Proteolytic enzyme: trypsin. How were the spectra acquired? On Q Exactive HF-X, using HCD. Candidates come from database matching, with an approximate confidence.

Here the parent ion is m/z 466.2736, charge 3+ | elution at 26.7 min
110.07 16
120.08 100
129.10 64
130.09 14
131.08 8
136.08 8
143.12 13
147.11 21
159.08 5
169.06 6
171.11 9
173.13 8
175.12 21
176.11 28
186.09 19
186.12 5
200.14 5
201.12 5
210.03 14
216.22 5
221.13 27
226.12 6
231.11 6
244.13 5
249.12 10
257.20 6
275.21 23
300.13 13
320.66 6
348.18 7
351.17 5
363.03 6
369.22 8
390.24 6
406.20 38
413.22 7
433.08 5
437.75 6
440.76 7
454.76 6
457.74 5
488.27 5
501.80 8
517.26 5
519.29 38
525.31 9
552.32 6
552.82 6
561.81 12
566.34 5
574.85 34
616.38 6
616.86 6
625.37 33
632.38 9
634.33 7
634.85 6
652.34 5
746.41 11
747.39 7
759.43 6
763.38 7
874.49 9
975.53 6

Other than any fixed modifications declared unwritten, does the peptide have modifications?
None to report.

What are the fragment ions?
110.07 -> imm H, 120.08 -> imm F, 129.10 -> y1-H2O+, 130.09 -> y1-NH3+, 147.11 -> y1+, 173.13 -> internal-TV-CO, 201.12 -> internal-TV, 221.13 -> a2+, 231.11 -> b2-H2O+, 244.13 -> internal-DK, 249.12 -> b2+, 257.20 -> y2-H2O+, 275.21 -> y2+, 390.24 -> y3+, 454.76 -> b8++, 525.31 -> y9++, 561.81 -> b10++, 566.34 -> y10-NH3++, 574.85 -> y10++, 625.37 -> y11++

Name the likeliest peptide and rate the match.
FTVLRGPHVDKK
Certainty: high, 99%
Likely interfering peptide: ANNLIGSSR (2+), giving 175.12 -> y1+, 186.09 -> b2+, 300.13 -> b3+, 406.20 -> y4+, 413.22 -> b4+, 519.29 -> y5+, 632.38 -> y6+, 746.41 -> y7+